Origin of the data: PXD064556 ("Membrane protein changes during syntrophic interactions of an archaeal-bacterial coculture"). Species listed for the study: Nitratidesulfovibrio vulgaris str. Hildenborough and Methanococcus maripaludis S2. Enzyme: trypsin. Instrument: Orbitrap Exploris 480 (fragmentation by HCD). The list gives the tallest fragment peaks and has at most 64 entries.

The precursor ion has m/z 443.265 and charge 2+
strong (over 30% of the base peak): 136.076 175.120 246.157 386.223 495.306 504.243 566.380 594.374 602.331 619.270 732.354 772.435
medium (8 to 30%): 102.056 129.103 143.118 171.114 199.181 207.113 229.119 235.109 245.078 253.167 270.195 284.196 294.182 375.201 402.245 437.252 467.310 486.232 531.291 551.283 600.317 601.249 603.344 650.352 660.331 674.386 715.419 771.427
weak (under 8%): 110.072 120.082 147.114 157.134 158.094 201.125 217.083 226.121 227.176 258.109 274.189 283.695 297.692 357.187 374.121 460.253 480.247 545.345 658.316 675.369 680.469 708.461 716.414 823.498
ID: LGIAEQVR (confident, 99%)
Chemical formula: C38H68N12O12
Calculated monoisotopic mass: 884.5080 Da
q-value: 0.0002
Species: Nitratidesulfovibrio vulgaris
Neutral mass: 884.515 Da
Order not fixed by the main ion series: none
Peak assignments: 102.056: imm(E); 143.118: a2; 158.094: y1-NH3; 171.114: b2; 175.120: y1; 274.189: y2; 284.196: b3; 402.245: y3; 531.291: y4; 602.331: y5; 715.419: y6; 772.435: y7
Likely co-fragmented peptide: LRPGAVLDEEAR [z=3] - 246.157: y2; 270.195: b2; 375.201: y3; 495.306: b5; 504.243: y4; 594.374: b6; 619.270: y5; 732.354: y6